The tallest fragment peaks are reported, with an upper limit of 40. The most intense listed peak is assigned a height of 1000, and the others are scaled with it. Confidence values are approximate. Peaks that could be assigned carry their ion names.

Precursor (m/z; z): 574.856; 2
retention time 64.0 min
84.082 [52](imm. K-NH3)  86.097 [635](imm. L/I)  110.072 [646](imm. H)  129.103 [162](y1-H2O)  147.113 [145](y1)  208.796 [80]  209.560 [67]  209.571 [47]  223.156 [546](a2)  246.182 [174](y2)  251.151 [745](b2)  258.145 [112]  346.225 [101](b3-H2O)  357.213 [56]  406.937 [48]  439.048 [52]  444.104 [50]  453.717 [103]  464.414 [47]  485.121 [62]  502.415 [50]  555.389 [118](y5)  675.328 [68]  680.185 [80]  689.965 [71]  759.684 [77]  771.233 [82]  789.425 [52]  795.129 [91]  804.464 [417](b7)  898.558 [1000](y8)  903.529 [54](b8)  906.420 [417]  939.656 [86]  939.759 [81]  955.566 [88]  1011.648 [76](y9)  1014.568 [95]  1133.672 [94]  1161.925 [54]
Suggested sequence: HLLETPLVVK (almost certain)
Elemental formula: C54H93N13O14 | Share of listed intensity explained: 69% | Bonds covered: 6 of 9 | Source protein: Protein ELYS (AHCTF1, Q8WYP5) | Location: 1171-1180 | Species: Homo sapiens

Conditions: Material from Homo sapiens was analysed. The sample: material: lung tumor tissue; clinical group: non-small cell lung carcinoma; extract: MHC class I immunoprecipitation (W6/32), eluted peptides. The spectra come from peptides that were not subjected to protease digestion. Instrument: orbitrap.